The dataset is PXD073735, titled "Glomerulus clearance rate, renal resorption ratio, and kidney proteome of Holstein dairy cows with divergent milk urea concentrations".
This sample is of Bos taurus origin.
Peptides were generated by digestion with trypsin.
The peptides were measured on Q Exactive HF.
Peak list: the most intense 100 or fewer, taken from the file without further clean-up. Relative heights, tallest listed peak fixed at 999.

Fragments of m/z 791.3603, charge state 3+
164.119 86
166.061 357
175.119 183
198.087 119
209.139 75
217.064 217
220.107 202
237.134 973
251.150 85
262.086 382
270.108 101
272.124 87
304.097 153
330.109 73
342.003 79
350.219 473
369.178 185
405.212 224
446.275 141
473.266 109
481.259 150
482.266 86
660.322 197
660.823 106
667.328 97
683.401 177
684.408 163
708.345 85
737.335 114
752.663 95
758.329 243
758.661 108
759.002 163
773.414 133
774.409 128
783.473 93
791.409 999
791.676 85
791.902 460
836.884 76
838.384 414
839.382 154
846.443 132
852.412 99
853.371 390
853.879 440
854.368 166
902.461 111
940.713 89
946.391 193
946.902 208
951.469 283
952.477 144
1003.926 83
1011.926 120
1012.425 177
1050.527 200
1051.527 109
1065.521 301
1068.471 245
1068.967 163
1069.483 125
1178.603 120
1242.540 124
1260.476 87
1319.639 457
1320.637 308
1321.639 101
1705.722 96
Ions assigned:
237.134 → b2
350.219 → b3
853.879 → y14++ M+1
853.371 → y14++
1068.471 → y17++
758.329 → y18+++
946.391 → y15++
1012.425 → y16++ M+1
759.002 → y18+++ M+2
1068.967 → y17++ M+1
481.259 → b4
446.275 → y3
1242.540 → y10
1011.926 → y16++
758.661 → y18+++ M+1
852.412 → y7
667.328 → b5
1705.722 → y14
482.266 → b4 M+1
209.139 → a2
Top candidate: VHIMWPNDHC(+71.04)SEYGADWLK
Posterior probability: 90%
Mods: propionamide on C10
Formula: C107H150N28O30S2
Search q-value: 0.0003
Taxon: Bos taurus
Observed mass: 2371.059 Da
Stretches of unproven order: P6-H9, C10-E12, Y13-D16, W17-K19
Likely co-fragmented peptide: M(+15.99)NPGDVITFDNWR (2+), giving y1 175.119, b2 262.086, y5 737.335, y6 838.384, y7 951.469, y11 1319.639